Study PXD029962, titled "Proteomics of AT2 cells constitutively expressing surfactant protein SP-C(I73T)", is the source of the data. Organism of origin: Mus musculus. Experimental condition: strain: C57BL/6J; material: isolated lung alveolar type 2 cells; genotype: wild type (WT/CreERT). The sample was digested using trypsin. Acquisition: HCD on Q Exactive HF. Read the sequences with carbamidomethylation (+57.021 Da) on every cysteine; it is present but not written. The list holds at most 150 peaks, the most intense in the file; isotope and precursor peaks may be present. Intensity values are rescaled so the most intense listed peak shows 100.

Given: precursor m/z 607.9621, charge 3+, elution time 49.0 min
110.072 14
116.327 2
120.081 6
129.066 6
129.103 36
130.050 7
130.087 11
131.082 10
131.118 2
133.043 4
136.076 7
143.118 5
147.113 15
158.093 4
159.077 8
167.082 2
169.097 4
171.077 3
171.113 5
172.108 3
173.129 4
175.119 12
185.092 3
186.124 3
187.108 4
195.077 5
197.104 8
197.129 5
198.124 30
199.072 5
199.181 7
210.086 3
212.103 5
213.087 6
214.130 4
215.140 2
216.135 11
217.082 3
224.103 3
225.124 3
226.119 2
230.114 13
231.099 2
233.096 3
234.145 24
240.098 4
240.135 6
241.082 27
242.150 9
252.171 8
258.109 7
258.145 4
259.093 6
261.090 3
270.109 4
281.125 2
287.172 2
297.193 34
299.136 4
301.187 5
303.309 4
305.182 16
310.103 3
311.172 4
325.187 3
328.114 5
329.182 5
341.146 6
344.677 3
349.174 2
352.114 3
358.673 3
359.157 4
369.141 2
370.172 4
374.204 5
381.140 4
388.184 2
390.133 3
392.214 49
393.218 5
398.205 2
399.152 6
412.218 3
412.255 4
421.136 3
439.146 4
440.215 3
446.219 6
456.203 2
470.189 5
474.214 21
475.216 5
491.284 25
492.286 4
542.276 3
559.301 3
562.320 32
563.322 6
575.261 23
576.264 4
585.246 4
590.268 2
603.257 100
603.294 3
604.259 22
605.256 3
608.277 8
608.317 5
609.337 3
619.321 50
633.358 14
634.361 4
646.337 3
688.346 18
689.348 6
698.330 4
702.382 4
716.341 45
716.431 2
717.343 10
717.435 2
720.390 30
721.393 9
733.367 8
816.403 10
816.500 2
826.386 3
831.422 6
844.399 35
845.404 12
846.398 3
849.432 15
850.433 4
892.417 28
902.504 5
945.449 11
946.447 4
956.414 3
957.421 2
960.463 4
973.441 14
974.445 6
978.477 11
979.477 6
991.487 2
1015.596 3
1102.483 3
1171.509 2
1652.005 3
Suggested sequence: GRMEELQEESAAVSASK 99%
Mods: none; Formula: C73H124N22O30S; Matched intensity: 68%; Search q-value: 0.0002; Source protein: Coiled-coil domain containing 170 (Ccdc170, D3YXL0); Species: Mus musculus; Neutral mass: 1820.864 Da
Peak labels: 147.113 is y1 | 234.145 is y2 | 305.182 is y3 | 392.214 is y4 | 491.284 is y5 | 562.320 is y6 | 633.358 is y7 | 720.390 is y8 | 849.432 is y9 | 978.477 is y10 | 214.130 is b2 | 474.214 is b4 | 603.257 is b5 | 716.341 is b6 | 358.673 is b6++ | 844.399 is b7 | 973.441 is b8 | 1102.483 is b9 | 129.103 is y1-H2O | 130.087 is y1-NH3 | 216.135 is y2-H2O | 287.172 is y3-H2O | 374.204 is y4-H2O | 702.382 is y8-H2O | 831.422 is y9-H2O | 960.463 is y10-H2O | 197.104 is b2-NH3 | 456.203 is b4-H2O | 585.246 is b5-H2O | 698.330 is b6-H2O | 826.386 is b7-H2O | 956.414 is b8-NH3 | 1171.509 is b10-H2O | 446.219 is a4 | 575.261 is a5 | 688.346 is a6 | 816.403 is a7 | 945.449 is a8 | 131.082 is int. SA-CO | 143.118 is int. AV-CO | 159.077 is int. SA | 169.097 is int. VS-H2O | 171.113 is int. AV | 187.108 is int. VS | 199.072 is int. ES-H2O | 212.103 is int. SAA-H2O | 217.082 is int. ES | 230.114 is int. SAA | 231.099 is int. EE-CO | 233.096 is int. ME-CO | 240.098 is int. QE-H2O | 240.135 is int. AVS-H2O | 241.082 is int. EE-H2O | 242.150 is int. LQ | 258.109 is int. QE | 258.145 is int. AVS | 259.093 is int. EE | 261.090 is int. ME | 329.182 is int. SAAV | 359.157 is int. ESAA | 390.133 is int. MEE | 393.218 is y4 isotope | 475.216 is b4 isotope | 492.286 is y5 isotope | 563.322 is y6 isotope | 576.264 is a5 isotope | 604.259 is b5 isotope | 634.361 is y7 isotope | 689.348 is a6 isotope | 717.343 is b6 isotope | 721.393 is y8 isotope | 845.404 is b7 isotope | 850.433 is y9 isotope | 946.447 is a8 isotope | 957.421 is b8-NH3 isotope | 974.445 is b8 isotope | 979.477 is y10 isotope